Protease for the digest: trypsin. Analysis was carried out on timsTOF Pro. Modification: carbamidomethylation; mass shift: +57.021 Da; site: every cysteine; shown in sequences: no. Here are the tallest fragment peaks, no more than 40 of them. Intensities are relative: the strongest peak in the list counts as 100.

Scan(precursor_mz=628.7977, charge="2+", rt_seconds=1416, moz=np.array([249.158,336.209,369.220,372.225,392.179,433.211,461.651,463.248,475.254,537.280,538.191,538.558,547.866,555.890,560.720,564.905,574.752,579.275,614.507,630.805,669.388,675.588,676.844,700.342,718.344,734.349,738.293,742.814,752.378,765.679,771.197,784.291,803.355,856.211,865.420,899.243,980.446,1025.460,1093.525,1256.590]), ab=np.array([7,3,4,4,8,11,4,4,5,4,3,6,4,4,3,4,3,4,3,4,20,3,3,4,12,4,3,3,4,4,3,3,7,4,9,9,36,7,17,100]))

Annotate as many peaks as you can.
ion	m/z
y4	475.254
y6	718.344
y7	865.420
y7++	433.211
y8	980.446
y9	1093.525
b3	392.179
b8	1025.460
y6-H2O	700.342
a2	249.158
precursor	1256.590

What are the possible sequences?
1. YIDFENKDGR [99%]